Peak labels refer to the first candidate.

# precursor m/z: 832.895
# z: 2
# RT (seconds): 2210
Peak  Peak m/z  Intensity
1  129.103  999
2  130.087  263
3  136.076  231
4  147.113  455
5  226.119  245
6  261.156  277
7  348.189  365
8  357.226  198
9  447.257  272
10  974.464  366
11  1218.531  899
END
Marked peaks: {"129.10": "y(1)-18", "130.09": "y(1)-17", "147.11": "y(1)", "261.16": "y(2)", "348.19": "y(3)", "357.23": "b(3)", "447.26": "y(4)", "974.46": "b(8)", "1218.53": "b(10)"}
Suggested sequence: RISPFEEDEDVSNK
Reliability: 0.90
Mods: none | Monoisotopic mass: 1663.7689 Da | Share of listed intensity explained: 90% | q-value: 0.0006 | From protein: Syndecan (SDC4, A0A9L0RVY5) | Residues: 120-133 | Residues whose order the peaks leave open: R1-S3, P4-D8, E9-D10

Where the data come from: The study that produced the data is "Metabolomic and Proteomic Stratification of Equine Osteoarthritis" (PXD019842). organism=Equus caballus. The sample: material: synovial fluid; extract: ProteoMiner depleted. Digestion protease: trypsin. The instrument used was Q Exactive.